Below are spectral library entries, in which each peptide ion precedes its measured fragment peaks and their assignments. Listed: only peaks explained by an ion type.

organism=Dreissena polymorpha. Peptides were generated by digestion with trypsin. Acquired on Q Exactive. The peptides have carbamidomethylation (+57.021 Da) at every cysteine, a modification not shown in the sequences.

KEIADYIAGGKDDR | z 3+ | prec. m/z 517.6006
136.076	999	Y immonium
158.092	184	y1-NH3
175.119	985	y1
290.146	357	y2
359.677	125	y7(2+)
405.170	125	y3
540.269	134	b5-NH3
557.290	128	b5
647.309	435	y6
718.349	675	y7
720.357	294	b6
Match probability: 0.99

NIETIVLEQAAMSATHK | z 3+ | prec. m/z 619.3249
129.102	65	y1-H2O
147.113	66	y1
185.165	95	IV-CO internal
187.144	117	TI-CO internal
200.139	999	a2
213.160	124	IV internal
215.139	168	TI internal
228.134	222	b2
243.133	85	IE internal
266.160	66	y2-H2O
284.171	131	y2
314.207	80	TIV internal
326.170	227	IET-H2O internal
344.182	141	IET internal
357.175	75	b3
385.217	95	y3
543.288	156	y5
674.329	172	y6
745.366	274	y7
816.403	255	y8
927.434	103	y9-NH3
944.455	120	y9
1073.503	225	y10
1186.587	265	y11
1285.661	128	y12
Match probability: 0.99

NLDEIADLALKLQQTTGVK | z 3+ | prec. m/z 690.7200
147.113	175	y1
200.139	999	a2
211.107	188	b2-NH3
228.134	529	b2
245.076	258	DE internal
300.155	246	IAD internal
358.159	170	LDE internal
371.190	115	ADLA internal
633.356	101	y6
743.432	178	y14(2+)
761.419	164	y7
874.500	355	y8
922.011	115	y17(2+)
922.513	200	y17(2+) iso1
962.519	183	b18(2+)
1002.595	295	y9
1115.679	171	y10
1186.717	218	y11
Match probability: 0.99

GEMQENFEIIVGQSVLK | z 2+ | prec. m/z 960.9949
147.113	246	y1
187.071	329	b2
258.109	221	QE internal
260.106	489	MQ internal
260.197	242	y2
277.118	109	FE internal
318.113	166	b3
389.149	139	EMQ internal
446.297	321	y4
631.377	999	y6
672.230	123	b6-NH3
730.448	747	y7
843.529	749	y8
956.617	483	y9
1085.661	578	y10
1232.727	357	y11
1346.767	464	y12
1475.812	255	y13
Match probability: 0.99

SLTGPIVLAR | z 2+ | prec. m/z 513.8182
72.081	191	V immonium
74.060	47	T immonium
86.097	999	L/I immonium
112.087	94	R-NH3 immonium
158.092	183	y1-NH3
173.128	690	a2
175.119	452	y1
183.148	143	PI-CO internal
201.123	219	b2
211.145	47	PI internal
334.726	172	y6(2+)
359.240	88	y3
458.307	134	y4
668.443	237	y6
725.468	248	y7
826.514	418	y8
Match probability: 0.99